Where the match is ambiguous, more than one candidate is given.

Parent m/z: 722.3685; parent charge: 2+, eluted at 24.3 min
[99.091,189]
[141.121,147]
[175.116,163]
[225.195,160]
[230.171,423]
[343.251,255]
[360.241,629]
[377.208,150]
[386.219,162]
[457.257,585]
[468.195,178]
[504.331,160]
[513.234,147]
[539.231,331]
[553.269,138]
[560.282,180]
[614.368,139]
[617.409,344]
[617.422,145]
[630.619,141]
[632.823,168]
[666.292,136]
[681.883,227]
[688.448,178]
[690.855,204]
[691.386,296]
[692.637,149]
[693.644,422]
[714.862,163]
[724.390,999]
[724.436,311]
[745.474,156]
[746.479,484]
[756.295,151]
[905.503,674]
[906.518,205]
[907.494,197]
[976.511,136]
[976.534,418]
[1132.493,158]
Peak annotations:
- y_2, 504.331
- y_3, 617.422
- y_4, 688.448
- y_5, 745.474
- y_6, 905.503
- y_7, 976.534
- b_2, 468.195
- b_3, 539.231
- b_5, 756.295
- intact tag, 230.171
Suggested sequence: [+229.1629]-SC[+47.9847]AC[+57.0215]GALQK[+229.1629] (confidence 90%)
Chemical formula: C52[13C]8H104N14[15N]2O20S2
Precursor error: -2.7 ppm
Explained intensity: 27%
Stretches of unproven order: S1-C2, Q8-K9

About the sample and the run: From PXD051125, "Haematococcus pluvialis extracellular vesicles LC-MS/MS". Recorded for this sample: organism: Haematococcus pluvialis; material: extracellular vesicles from culture medium; treatment: high light (350 µmol/m2/s) and sodium acetate (45 mM) stress; extract: exosome protein extraction kit, tryptic peptides; method: TMT labelling, HPLC fractionation, LC-MS/MS. Digestion enzyme: trypsin.